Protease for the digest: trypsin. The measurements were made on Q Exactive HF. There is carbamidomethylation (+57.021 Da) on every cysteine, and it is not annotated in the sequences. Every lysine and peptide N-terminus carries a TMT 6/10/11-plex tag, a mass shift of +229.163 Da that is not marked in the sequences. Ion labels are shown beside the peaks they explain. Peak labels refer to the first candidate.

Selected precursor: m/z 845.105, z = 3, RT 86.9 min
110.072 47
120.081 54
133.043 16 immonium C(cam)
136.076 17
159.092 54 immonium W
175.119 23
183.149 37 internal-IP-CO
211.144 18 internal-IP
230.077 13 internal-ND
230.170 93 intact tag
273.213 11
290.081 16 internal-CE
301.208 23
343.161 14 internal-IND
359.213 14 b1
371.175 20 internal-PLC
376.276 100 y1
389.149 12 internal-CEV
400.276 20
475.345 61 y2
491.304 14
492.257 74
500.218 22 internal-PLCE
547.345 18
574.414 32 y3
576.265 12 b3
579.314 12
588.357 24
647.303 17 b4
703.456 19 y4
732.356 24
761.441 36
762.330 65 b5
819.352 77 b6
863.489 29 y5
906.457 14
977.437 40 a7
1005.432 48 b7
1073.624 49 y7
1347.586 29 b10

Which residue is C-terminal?
Lysine (K)

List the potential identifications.
ECGADGWINDIPLCEVVK 99%

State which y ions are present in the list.
y1, y2, y3, y4, y5 and y7.

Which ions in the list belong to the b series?
b1, b3, b4, b5, b6, b7 and b10.

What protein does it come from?
Complement factor H (Cfh, P06909), residues 128 to 145.